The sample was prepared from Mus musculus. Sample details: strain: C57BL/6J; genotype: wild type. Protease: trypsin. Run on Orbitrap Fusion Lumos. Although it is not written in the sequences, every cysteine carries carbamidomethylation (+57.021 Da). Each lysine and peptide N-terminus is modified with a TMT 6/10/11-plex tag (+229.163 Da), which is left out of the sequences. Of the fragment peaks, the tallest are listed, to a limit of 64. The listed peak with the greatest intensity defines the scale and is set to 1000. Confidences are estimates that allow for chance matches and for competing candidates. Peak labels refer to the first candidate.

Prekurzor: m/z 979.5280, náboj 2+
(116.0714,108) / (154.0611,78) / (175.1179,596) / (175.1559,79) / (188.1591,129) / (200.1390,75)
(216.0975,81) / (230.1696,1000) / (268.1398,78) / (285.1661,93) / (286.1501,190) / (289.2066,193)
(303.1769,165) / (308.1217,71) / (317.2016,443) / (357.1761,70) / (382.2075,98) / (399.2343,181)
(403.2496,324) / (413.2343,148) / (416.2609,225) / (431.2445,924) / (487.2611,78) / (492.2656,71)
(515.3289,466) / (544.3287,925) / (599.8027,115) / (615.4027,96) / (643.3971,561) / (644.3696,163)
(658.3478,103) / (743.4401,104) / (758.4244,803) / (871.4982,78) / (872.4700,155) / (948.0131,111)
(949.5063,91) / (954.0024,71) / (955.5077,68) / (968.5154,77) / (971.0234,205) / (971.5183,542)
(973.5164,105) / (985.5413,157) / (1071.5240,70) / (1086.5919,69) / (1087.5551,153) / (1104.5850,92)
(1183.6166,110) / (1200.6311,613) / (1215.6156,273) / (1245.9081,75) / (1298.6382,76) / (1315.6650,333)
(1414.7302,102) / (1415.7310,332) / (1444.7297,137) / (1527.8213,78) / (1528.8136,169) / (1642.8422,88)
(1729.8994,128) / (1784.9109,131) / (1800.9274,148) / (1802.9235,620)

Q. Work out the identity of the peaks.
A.
175.1179,y1 +R
303.1769,y2 +Q
416.2609,y3 +L
515.3289,y4 +V
644.3696,y5 +E
743.4401,y6 +V
871.4982,y7 +Q
985.5413,y8 +N
1086.5919,y9 +T
1200.6311,y10 +N
1315.6650,y11 +D
1414.7302,y12 +V
1527.8213,y13 +L
317.2016,b1 +S
431.2445,b2 +N
544.3287,b3 +L
643.3971,b4 +V
758.4244,b5 +D
872.4700,b6 +N
973.5164,b7 +T
1087.5551,b8 +N
1215.6156,b9 +Q
285.1661,y2-H2O
286.1501,y2-NH3
399.2343,y3-NH3
968.5154,y8-NH3
1298.6382,y11-NH3
413.2343,b2-H2O
955.5077,b7-H2O
289.2066,a1
403.2496,a2
615.4027,a4
971.0234,precursor-NH3++
216.0975,internal-NT
357.1761,internal-QVE
230.1696,intact tag

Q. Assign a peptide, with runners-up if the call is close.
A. SNLVDNTNQVEVLQR
Est. probability: 0.99
Other contenders: none

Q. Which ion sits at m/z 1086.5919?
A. At m/z 1086.5919: y9, corresponding to the last 9 residues (TNQVEVLQR), charge 1+.

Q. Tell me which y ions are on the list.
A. y1, y2, y3, y4, y5, y6, y7, y8, y9, y10, y11, y12 and y13.

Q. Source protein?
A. ATP-dependent RNA helicase DDX19A (Ddx19a, Q61655), residues 67 to 81 (other genes whose proteins hold it: 1).

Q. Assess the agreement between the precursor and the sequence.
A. Theoretical m/z 979.5289; mass error -0.9 ppm.